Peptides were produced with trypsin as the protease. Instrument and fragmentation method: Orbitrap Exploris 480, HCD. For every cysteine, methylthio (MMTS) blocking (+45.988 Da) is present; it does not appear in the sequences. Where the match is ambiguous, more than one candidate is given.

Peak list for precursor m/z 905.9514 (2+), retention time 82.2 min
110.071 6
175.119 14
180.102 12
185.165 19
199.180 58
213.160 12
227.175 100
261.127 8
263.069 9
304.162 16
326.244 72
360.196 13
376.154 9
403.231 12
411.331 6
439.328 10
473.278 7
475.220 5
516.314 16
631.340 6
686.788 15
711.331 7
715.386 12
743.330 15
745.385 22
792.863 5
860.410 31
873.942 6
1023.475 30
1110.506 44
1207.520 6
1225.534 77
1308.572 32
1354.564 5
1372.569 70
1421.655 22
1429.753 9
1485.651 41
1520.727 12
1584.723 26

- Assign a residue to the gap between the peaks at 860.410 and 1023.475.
  Observed 163.065, residue mass 163.063, matched to tyrosine (Y).

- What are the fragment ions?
  175.119 (y1 +R), 304.162 (y2 +E), 403.231 (y3 +V), 516.314 (y4 +L), 631.340 (y5 +D), 745.385 (y6 +N), 860.410 (y7 +D), 1023.475 (y8 +Y), 1110.506 (y9 +S), 1225.534 (y10 +D), 1372.569 (y11 +M[Oxidation]), 686.788 (y11++), 1485.651 (y12 +I), 743.330 (y12++), 1584.723 (y13 +V), 792.863 (y13++), 227.175 (b2 +II), 326.244 (b3 +V), 439.328 (b4 +I), 1207.520 (y10-H2O), 1308.572 (y11-CH4SO), 1354.564 (y11-H2O), 1421.655 (y12-CH4SO), 711.331 (y12-CH4SO++), 1520.727 (y13-CH4SO), 199.180 (a2), 411.331 (a4), 185.165 (internal IV-CO), 213.160 (internal IV), 261.127 (internal IM[Oxidation]), 263.069 (internal M[Oxidation]D), 360.196 (internal VIM[Oxidation]), 376.154 (internal IM[Oxidation]D), 473.278 (internal IVIM[Oxidation]), 475.220 (internal VIM[Oxidation]D)

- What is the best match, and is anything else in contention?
  IIVIM[Oxidation]DSYDNDLVER
ID confidence: very high, 99%
Alternatives: none

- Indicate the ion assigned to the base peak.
  m/z 227.175 is identified as b2, representing the first 2 residues (II), charge 1+.

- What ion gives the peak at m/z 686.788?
  m/z 686.788 is assigned as y11++, that is, the last 11 residues (MDSYDNDLVER), charge 2+.

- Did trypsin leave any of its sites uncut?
  Missed cleavages: none.